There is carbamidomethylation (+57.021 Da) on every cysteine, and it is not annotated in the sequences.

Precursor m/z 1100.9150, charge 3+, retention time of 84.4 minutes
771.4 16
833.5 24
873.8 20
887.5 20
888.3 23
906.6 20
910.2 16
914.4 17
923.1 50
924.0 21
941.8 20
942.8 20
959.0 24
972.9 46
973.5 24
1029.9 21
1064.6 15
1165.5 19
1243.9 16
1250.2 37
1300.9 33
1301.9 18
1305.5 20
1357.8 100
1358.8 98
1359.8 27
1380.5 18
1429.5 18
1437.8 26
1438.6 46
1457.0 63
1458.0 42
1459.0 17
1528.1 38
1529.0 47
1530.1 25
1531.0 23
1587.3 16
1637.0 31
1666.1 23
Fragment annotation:
- y(7), 771.4
- y(9) +GL, 941.8
- y(13), 1243.9
- y(14) +G, 1300.9
- y(15) +G, 1357.8
- y(16) +V, 1457.0
- y(17) +A, 1528.1
- y(19)^2+ +FH, 906.6
- y(28)^2+, 1380.5
- y(29)^3+ +N, 959.0
- y(32)^2+ +LAD, 1587.3
- b(9), 973.5
- b(15), 1637.0
- b(17)^2+ +HA, 923.1
- b(18)^2+ +V, 972.9
- b(20)^2+ +GG, 1029.9
- y(14) isotope, 1301.9
- y(15) isotope, 1358.8
- y(16) isotope, 1458.0
Likeliest peptide: KLADNCTGLQGFLAFHAVGGGTGSGLGALLLER (prob. 0.90)
Modified residues: only the fixed ones | Theoretical neutral mass: 3299.7085 Da | Precursor error: +4.4 ppm | Protein match: Tubulin alpha chain (Q9AQX2) | Location: 124-156 | Precursor neutral mass: 3299.723 Da | Order not shown by the fragments: L2-D4, C6-L9, Q10-A14, G21-S24, G25-L26, G27-R33

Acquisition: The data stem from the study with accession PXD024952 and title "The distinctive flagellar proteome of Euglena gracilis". Source species: Euglena gracilis. Sample details: strain: Z1; medium: Hutner's medium; material: flagellar fraction. Proteins were subjected to digestion with trypsin. Acquisition: CID on LTQ Orbitrap Velos. The fragment scans are low resolution (about ±0.5 m/z).